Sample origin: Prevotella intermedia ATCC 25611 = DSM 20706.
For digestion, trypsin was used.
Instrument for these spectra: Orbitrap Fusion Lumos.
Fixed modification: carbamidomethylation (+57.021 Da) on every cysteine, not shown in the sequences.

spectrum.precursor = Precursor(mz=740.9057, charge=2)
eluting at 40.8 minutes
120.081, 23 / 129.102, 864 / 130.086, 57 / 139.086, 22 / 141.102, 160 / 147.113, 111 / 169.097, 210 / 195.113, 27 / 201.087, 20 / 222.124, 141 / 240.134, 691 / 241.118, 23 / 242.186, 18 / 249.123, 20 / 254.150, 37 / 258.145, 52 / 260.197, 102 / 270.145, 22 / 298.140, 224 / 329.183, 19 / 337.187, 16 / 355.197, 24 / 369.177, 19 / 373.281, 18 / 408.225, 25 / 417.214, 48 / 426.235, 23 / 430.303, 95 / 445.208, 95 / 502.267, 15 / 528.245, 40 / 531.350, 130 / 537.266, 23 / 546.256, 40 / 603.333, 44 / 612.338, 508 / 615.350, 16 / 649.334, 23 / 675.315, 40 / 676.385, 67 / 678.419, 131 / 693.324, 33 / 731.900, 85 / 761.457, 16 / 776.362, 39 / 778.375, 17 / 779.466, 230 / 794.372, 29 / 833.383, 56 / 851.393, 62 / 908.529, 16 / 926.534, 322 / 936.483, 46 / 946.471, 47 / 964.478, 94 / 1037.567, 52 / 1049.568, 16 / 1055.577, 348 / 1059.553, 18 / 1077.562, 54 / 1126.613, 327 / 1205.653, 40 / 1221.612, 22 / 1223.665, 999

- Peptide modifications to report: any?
  No modifications to list.

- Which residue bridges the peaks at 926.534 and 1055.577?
  Gap: 129.043 | Match: glutamate (E) | Residue mass: 129.043

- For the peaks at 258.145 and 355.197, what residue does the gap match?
  The residue matching the gap of 97.052 is proline (P), residue mass 97.053.

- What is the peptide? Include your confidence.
  EKPAEFTFTGLLK (99%)

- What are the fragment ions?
  y1 (147.113); y2 (260.197); y3 (373.281); y4 (430.303); y5 (531.350); y6 (678.419); y7 (779.466); y8 (926.534); y9 (1055.577); y10 (1126.613); y11 (1223.665); y11(2+) (612.338); y12(2+) (676.385); b2 (258.145); b3 (355.197); b4 (426.235); b11 (1221.612); y1-H2O (129.102); y1-NH3 (130.086); y2-H2O (242.186); y7-H2O (761.457); y8-H2O (908.529); y9-H2O (1037.567); y11-H2O (1205.653); y11-H2O(2+) (603.333); b2-H2O (240.134); b2-NH3 (241.118); b3-H2O (337.187); b4-H2O (408.225); b5-H2O (537.266); b10-NH3(2+) (546.256); p-H2O(2+) (731.900); int. PA-CO (141.102); int. PA (169.097); int. AE (201.087); int. FT (249.123); int. PAE (298.140); int. PAEF (445.208); int. PAEFTF (693.324); Imm-F (120.081)

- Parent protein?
  TerD domain-containing protein (CUB97_09265, A0A2M8MAZ9), residues 16 to 28.

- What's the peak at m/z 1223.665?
  It is y11 at m/z 1223.665: the last 11 residues (PAEFTFTGLLK), charge 1+.

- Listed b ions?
  b2, b3, b4 and b11.